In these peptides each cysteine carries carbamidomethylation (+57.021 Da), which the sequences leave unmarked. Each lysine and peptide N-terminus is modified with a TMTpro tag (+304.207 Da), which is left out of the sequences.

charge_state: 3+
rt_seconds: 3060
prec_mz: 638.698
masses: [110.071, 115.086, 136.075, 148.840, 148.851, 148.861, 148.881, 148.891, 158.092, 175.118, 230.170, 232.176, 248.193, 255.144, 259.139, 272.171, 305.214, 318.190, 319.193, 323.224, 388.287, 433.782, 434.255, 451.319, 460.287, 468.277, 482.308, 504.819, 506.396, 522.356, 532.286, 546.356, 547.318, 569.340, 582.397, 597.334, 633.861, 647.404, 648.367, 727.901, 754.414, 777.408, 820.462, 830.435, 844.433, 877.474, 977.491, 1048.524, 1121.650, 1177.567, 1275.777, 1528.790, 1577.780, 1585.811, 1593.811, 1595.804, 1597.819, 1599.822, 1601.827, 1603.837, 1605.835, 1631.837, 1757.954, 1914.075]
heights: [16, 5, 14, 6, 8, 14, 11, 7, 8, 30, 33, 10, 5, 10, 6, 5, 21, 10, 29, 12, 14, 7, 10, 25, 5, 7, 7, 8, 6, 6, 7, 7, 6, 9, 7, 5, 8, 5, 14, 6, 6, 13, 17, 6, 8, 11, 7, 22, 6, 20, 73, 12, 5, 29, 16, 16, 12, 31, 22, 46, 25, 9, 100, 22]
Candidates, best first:
- KEAAEETSALTR (0.99)
Elemental formula: C69[13C]14H142N18[15N]4O28
Calculated monoisotopic mass: 1913.0715 Da
Cleavages seen: 9 of 11
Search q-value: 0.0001
Source protein: F-box only protein 4 (Fbxo4, Q8CHQ0)
Neutral mass: 1913.072 Da
Peak labels:
* 175.118 = y1
* 460.287 = y4
* 547.318 = y5
* 648.367 = y6
* 777.408 = y7
* 977.491 = y9
* 1048.524 = y10
* 1177.567 = y11
* 433.782 = b2^2+
* 504.819 = b4^2+
* 569.340 = b5^2+
* 633.861 = b6^2+
* 727.901 = b8^2+
* 158.092 = y1-17
* 259.139 = y2-17
* 754.414 = b9-18^2+
* 1914.075 = parent
* 305.214 = intact tag

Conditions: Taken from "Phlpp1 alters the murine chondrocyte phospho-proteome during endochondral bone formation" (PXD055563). The sample analysed here came from Mus musculus. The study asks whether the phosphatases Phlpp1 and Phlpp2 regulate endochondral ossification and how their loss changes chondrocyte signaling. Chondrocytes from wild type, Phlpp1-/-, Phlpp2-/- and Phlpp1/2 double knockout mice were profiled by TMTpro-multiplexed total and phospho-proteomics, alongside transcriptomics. Sample conditions: material: chondrocytes; extract: total protein (unenriched); fraction: 12. Enzymatic digestion was performed using trypsin. The experiment used Orbitrap Fusion Lumos as its mass spectrometer.